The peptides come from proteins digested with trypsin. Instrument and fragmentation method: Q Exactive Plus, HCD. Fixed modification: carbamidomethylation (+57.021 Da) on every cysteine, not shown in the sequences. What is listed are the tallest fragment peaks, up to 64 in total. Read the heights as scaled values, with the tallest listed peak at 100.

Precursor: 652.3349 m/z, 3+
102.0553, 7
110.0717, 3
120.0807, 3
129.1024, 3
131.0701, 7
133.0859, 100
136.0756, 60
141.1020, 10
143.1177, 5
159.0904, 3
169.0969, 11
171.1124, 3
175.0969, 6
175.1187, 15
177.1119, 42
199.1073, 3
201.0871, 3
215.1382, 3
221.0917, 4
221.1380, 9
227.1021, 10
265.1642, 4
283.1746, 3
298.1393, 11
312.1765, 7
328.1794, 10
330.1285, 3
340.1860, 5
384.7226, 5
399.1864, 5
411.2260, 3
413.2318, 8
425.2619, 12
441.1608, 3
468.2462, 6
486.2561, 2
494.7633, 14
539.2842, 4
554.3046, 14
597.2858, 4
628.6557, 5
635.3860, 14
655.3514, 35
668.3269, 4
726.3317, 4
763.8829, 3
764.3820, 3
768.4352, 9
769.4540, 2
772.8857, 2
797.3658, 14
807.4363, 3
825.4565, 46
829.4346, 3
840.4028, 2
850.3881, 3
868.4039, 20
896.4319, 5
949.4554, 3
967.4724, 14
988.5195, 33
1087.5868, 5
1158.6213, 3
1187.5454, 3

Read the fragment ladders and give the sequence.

The neutral mass is 1953.983 Da for the 3+ precursor at m/z 652.3349.

y-ion series, C-terminus onward, starting at 19.018 (water plus a proton):
y1 175.1187: +156.1009 = R
y2 312.1765: +137.0578 = H
y3 425.2619: +113.0854 = L/I
y4 554.3046: +129.0427 = E
y5 655.3514: +101.0468 = T
y6 768.4352: +113.0838 = L/I
y7 825.4565: +57.0213 = G
y8 988.5195: +163.0630 = Y
y9 1087.5868: +99.0673 = V
y10 1158.6213: +71.0345 = A
Spacing between the final y ion and MH+: 796.37 = an unassigned stretch

Take a proton (1.007) as the start and read the b series from the N-terminus:
b2 169.0969: +168.0896 = possibly A + P
b3 298.1393: +129.0424 = E
b4 411.2260: +113.0867 = L/I
b5 539.2842: +128.0582 = Q
b6 668.3269: +129.0427 = E
b7 797.3658: +129.0389 = E
b8 868.4039: +71.0381 = A
b9 967.4724: +99.0685 = V
b11 1187.5454: +220.0730 = possibly G + Y

So far the sequence reads [gap 168.0896]ELQEEAVYGLTELHR, with masses in place of the unread parts. L = Leu or Ile.

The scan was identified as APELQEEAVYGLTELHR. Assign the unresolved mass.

168.0896 Da is AP, whose residues add up to 168.090.
Total: 1953.980 Da calculated, 1953.983 Da from the precursor.

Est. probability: 98%
Peak identities:
- y1, 175.1187
- y2, 312.1765
- y3, 425.2619
- y4, 554.3046
- y5, 655.3514
- y5++, 328.1794
- y6, 768.4352
- y6++, 384.7226
- y7, 825.4565
- y7++, 413.2318
- y8, 988.5195
- y8++, 494.7633
- y9, 1087.5868
- y10, 1158.6213
- y13++, 772.8857
- y14++, 829.4346
- y16+++, 628.6557
- b2, 169.0969
- b3, 298.1393
- b4, 411.2260
- b5, 539.2842
- b6, 668.3269
- b7, 797.3658
- b8, 868.4039
- b9, 967.4724
- b11, 1187.5454
- y13-H2O++, 763.8829
- y13-NH3++, 764.3820
- b8-H2O, 850.3881
- b9-H2O, 949.4554
- a2, 141.1020
- a8, 840.4028
- internal AV-CO, 143.1177
- internal AV, 171.1124
- internal PE-CO, 199.1073
- internal EA, 201.0871
- internal LT, 215.1382
- internal YG, 221.0917
- internal PE, 227.1021
- internal EEA, 330.1285
- internal PEL, 340.1860
- internal PELQ, 468.2462
- internal PELQE, 597.2858
- internal PELQEE, 726.3317
- Imm-E, 102.0553
- Imm-H, 110.0717
- Imm-Y, 136.0756